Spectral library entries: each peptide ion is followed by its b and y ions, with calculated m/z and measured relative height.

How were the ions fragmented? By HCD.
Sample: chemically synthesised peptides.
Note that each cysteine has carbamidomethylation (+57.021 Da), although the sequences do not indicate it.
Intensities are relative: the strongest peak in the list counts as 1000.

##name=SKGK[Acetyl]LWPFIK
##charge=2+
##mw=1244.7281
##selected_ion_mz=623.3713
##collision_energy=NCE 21
               No.            peak_mz relative abundance              label
                 1            147.113                360                y1+
                 2            216.134                540                b2+
                 3            260.197                170                y2+
                 4            407.265                 30                y3+
                 5            420.242                 30               b7++
                 6            443.261                230                b4+
                 7            493.777                 90               b8++
                 8            504.318                670                y4+
                 9            550.319                130               b9++
                10            556.345                280                b5+
                11            579.855                 40               y9++
                12            690.397                430                y5+
                13            742.425                540                b6+
                14            803.481                250                y6+
                15            973.587                 40                y7+
                16            986.546                240                b8+
                17           1030.608               1000                y8+
                18           1099.630                380                b9+

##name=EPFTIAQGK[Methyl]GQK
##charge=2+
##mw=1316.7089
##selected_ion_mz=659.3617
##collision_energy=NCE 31
               No.            peak_mz relative abundance              label
                 1            147.113                 60                y1+
                 2            227.103                 20                b2+
                 3            332.193                 50                y3+
                 4            422.256                 70               y8++
                 5            472.780                130               y9++
                 6            475.219                 40                b4+
                 7            531.325                260                y5+
                 8            546.314                120              y10++
                 9            594.840                200              y11++
                10            730.421               1000                y7+
                11            843.505                300                y8+
                12            944.552                260                y9+
                13           1091.621                120               y10+
                14           1171.611                 20               b11+

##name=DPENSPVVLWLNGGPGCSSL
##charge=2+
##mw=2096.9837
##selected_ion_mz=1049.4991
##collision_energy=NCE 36
               No.            peak_mz relative abundance              label
                 1            132.102                 40                y1+
                 2            213.087                110                b2+
                 3            219.134                 50                y2+
                 4            306.166                 40                y3+
                 5            342.130                170                b3+
                 6            456.173                180                b4+
                 7            466.197                 90                y4+
                 8            543.205                540                b5+
                 9            620.271               1000                y6+
                10            640.257                 80                b6+
                11            677.292                270                y7+
                12            734.314                290                y8+
                13            739.326                200                b7+
                14            838.394                300                b8+
                15            848.357                140                y9+
                16            951.478                220                b9+
                17            961.441                 80               y10+
                18           1137.557                 70               b10+
                19           1147.520                 60               y11+
                20           1250.642                 50               b11+

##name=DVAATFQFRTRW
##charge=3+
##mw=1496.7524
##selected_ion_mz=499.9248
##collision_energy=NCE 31
               No.            peak_mz relative abundance              label
                 1            215.103                130                b2+
                 2            286.140                 30                b3+
                 3            520.775                 30               y7++
                 4            571.299                110               y8++
                 5            606.817                240               y9++
                 6            642.336               1000              y10++

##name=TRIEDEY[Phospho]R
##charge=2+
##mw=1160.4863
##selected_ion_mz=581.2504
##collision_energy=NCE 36
               No.            peak_mz relative abundance              label
                 1            175.119                370                y1+
                 2            258.156                280                b2+
                 3            371.240                 80                b3+
                 4            418.149                760                y2+
                 5            452.676                 20               y6++
                 6            500.283                280                b4+
                 7            530.727                150               y7++
                 8            547.191                770                y3+
                 9            615.310               1000                b5+
                10            662.218                420                y4+
                11            744.352                630                b6+
                12            791.261                290                y5+
                13            904.345                700                y6+
                14            987.382                120                b7+

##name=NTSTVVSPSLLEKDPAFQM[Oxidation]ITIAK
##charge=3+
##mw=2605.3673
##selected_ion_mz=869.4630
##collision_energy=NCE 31
               No.            peak_mz relative abundance              label
                 1            147.113                120                y1+
                 2            216.098               1000                b2+
                 3            218.150                210                y2+
                 4            303.130                 60                b3+
                 5            331.234                130                y3+
                 6            404.178                 40                b4+
                 7            432.282                250                y4+
                 8            484.268                 50               y8++
                 9            503.246                 30                b5+
                10            545.366                 80                y5+
                11            568.313                 50              y10++
                12            602.314                 30                b6+
                13            689.874                 30              y12++
                14            692.401                 80                y6+
                15            754.395                 30              y13++
                16            786.399                 20                b8+
                17            810.937                 30              y14++
                18            820.460                 50                y7+
                19            867.479                 50              y15++
                20            910.995                 30              y16++
                21            959.521                300              y17++
                22            967.528                 70                y8+
                23           1003.037                240              y18++
                24           1031.512                 30              b19++
                25           1038.565                 60                y9+
                26           1052.572                230              y19++
                27           1102.106                 70              y20++
                28           1135.618                410               y10+
                29           1152.630                 80              y21++
                30           1196.146                 80              y22++
                31           1246.669                 20              y23++
                32           1250.645                160               y11+
                33           1378.740                100               y12+
                34           1507.782                 90               y13+
                35           1620.867                 40               y14+

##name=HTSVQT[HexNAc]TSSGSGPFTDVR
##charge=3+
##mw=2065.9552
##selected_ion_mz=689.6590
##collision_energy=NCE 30
               No.            peak_mz relative abundance              label
                 1            175.119                160                y1+
                 2            239.114                840                b2+
                 3            274.187               1000                y2+
                 4            326.146                110                b3+
                 5            367.695                120               y6++
                 6            389.214                110                y3+
                 7            396.206                 30               y7++
                 8            425.214                240                b4+
                 9            490.262                100                y4+
                10            553.273                380                b5+
                11            637.330                110                y5+
                12            734.383                350                y6+
                13            791.405                260                y7+
                14            878.437                210                y8+
                15            914.932                260              y16++
                16            935.458                350                y9+
                17           1022.490                290               y10+
                18           1109.522                340               y11+
                19           1210.570                280               y12+

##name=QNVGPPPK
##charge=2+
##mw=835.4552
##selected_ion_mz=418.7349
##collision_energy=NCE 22
               No.            peak_mz relative abundance              label
                 1            147.113                 60                y1+
                 2            243.109                130                b2+
                 3            244.166                260                y2+
                 4            297.684                190               y6++
                 5            341.218                300                y3+
                 6            342.177                 50                b3+
                 7            438.271                540                y4+
                 8            495.293               1000                y5+
                 9            594.361                370                y6+
                10            708.404                 60                y7+

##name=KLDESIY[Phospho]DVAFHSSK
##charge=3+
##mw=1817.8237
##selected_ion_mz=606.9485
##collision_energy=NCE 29
               No.            peak_mz relative abundance              label
                 1            147.113                120                y1+
                 2            229.622                 20               y4++
                 3            234.145                 40                y2+
                 4            242.186                 70                b2+
                 5            303.156                130               y5++
                 6            321.177                230                y3+
                 7            338.674                260               y6++
                 8            357.213                 70                b3+
                 9            388.208                270               y7++
                10            445.722                 40               y8++
                11            458.236                290                y4+
                12            465.204                 80               b7++
                13            486.256                 90                b4+
                14            522.718                130               b8++
                15            567.237                120               y9++
                16            572.252                 40               b9++
                17            573.288                170                b5+
                18            605.304                600                y5+
                19            623.779                 70              y10++
                20            667.295                180              y11++
                21            676.341               1000                y6+
                22            686.372                520                b6+
                23            731.816                 70              y12++
                24            749.834                 90              b12++
                25            775.410                160                y7+
                26            789.330                280              y13++
                27            845.872                290              y14++
                28            890.437                220                y8+
                29            929.402                100                b7+
                30           1044.429                790                b8+
                31           1133.466                210                y9+
                32           1143.497                180                b9+
                33           1214.534                100               b10+

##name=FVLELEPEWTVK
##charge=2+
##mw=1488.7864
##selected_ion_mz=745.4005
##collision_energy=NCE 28
               No.            peak_mz relative abundance              label
                 1            147.113                 40                y1+
                 2            246.181                 20                y2+
                 3            247.144                760                b2+
                 4            347.229                 80                y3+
                 5            360.228                210                b3+
                 6            380.205                 40               y6++
                 7            489.271                250                b4+
                 8            533.308                100                y4+
                 9            602.355                 70                b5+
                10            622.332                 60              y10++
                11            662.351                 20                y5+
                12            731.397                 50                b6+
                13            759.404               1000                y6+
                14            888.446                490                y7+
                15           1001.530                660                y8+
                16           1130.573                480                y9+
                17           1243.657                680               y10+
                18           1342.725                 20               y11+

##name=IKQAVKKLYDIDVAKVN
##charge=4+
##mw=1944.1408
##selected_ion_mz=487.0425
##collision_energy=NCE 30
               No.            peak_mz relative abundance              label
                 1            133.061                290                y1+
                 2            216.134                 20               y4++
                 3            232.129                130                y2+
                 4            242.186                160                b2+
                 5            265.668                 90               y5++
                 6            323.182                 10               y6++
                 7            360.224                230                y3+
                 8            370.245                 80                b3+
                 9            396.576                280             b10+++
                10            398.774                 20               b7++
                11            431.261               1000                y4+
                12            434.271                 90             b11+++
                13            441.282                 40                b4+
                14            455.316                 50               b8++
                15            469.273                 20             y12+++
                16            472.613                390             b12+++
                17            529.315                 30             b14+++
                18            530.330                400                y5+
                19            536.847                140               b9++
                20            540.350                 60                b5+
                21            568.661                 20             y15+++
                22            594.361                610              b10++
                23            611.359                 80             y16+++
                24            645.357                430                y6+
                25            650.903                100              b11++
                26            668.445                 30                b6+
                27            703.406                 20              y12++
                28            708.417                460              b12++
                29            757.951                 20              b13++
                30            758.441                 40                y7+
                31            793.469                 20              b14++
                32            796.540                 20                b7+

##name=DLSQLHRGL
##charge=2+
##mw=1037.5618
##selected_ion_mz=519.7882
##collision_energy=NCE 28
               No.            peak_mz relative abundance              label
                 1            132.102                 30                y1+
                 2            189.123                 10                y2+
                 3            229.118                400                b2+
                 4            298.187                 30               y5++
                 5            316.150                110                b3+
                 6            345.224                320                y3+
                 7            362.217                110               y6++
                 8            405.733               1000               y7++
                 9            425.730                180               b7++
                10            444.209                130                b4+
                11            454.241                100               b8++
                12            462.275                410               y8++
                13            482.283                770                y4+
                14            557.293                 90                b5+
                15            595.367                530                y5+
                16            694.352                 90                b6+
                17            723.426                260                y6+
                18            810.458                670                y7+
                19            850.453                 10                b7+

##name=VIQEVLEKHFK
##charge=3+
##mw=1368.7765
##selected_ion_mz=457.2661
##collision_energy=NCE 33
               No.            peak_mz relative abundance              label
                 1            147.113               1000                y1+
                 2            213.160                950                b2+
                 3            294.181                500                y2+
                 4            401.235                150               y6++
                 5            431.240                650                y3+
                 6            450.769                200               y7++
                 7            559.335                400                y4+
                 8            579.319                250               y9++
                 9            635.861                300              y10++
                10            688.378                500                y5+
                11            801.462                650                y6+
                12            900.530                550                y7+
                13           1029.573                350                y8+